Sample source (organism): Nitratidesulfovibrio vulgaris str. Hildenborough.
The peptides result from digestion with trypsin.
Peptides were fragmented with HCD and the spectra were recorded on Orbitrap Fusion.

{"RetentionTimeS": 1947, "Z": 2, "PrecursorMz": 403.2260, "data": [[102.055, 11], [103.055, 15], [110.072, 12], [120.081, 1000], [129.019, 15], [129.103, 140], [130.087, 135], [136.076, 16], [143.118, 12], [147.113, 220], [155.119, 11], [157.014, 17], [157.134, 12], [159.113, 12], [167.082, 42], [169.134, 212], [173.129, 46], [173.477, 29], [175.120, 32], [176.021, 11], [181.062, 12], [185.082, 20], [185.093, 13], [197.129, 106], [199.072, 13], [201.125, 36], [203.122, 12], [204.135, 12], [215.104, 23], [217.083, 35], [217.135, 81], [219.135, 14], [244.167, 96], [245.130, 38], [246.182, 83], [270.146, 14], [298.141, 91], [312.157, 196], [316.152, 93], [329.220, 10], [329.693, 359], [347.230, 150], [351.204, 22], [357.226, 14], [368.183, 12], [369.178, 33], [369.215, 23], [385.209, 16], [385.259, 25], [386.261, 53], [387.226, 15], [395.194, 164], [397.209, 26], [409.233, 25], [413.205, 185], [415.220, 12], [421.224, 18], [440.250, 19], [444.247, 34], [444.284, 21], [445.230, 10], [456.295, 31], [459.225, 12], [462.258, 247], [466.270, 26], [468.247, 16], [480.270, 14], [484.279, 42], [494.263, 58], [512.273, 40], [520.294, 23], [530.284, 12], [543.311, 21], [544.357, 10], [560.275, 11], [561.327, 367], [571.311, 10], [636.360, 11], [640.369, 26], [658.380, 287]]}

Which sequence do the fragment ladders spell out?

The precursor ion at m/z 403.2260 carries charge 2+, so its neutral mass is 804.437 Da.

y series, reading in from the C-terminus, initial value water plus a proton (19.018):
y1 147.113: +128.095 = K
y2 246.182: +99.069 = V
y3 347.230: +101.048 = T
y4 462.258: +115.028 = D
y5 561.327: +99.069 = V
y6 658.380: +97.053 = P
Spacing between the final y ion and MH+: 147.06 = F

b series, read from the N-terminus, beginning at a proton (1.007):
b2 245.130: +244.123 = a mass that would fit F + P, or L/I + M
b4 459.225: +214.095 = a mass that would fit D + V
b5 560.275: +101.050 = T
How far from the last b ion to MH+ minus water? 227.16 = a mass that would fit K + V

The spectrum is assigned to FPVDTVK, calculated mass 804.438 Da.

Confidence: 99%
Peak annotations:
- immonium F, 120.081
- y1-H2O, 129.103
- y1-NH3, 130.087
- y1, 147.113
- int(PV-CO), 169.134
- int(TV-CO), 173.129
- int(PV), 197.129
- int(DT-H2O), 199.072
- int(TV), 201.125
- int(VD), 215.104
- int(DT), 217.083
- a2, 217.135
- b2, 245.130
- y2, 246.182
- int(VDT-H2O), 298.141
- int(PVD), 312.157
- int(VDT), 316.152
- y3-H2O, 329.220
- y6 2+, 329.693
- y3, 347.230
- int(PVDT), 413.205
- int(VDTV), 415.220
- y4-H2O, 444.247
- y4-NH3, 445.230
- b4, 459.225
- y4, 462.258
- int(PVDTV), 512.273
- y5-H2O, 543.311
- b5, 560.275
- y5, 561.327
- y6-H2O, 640.369
- y6, 658.380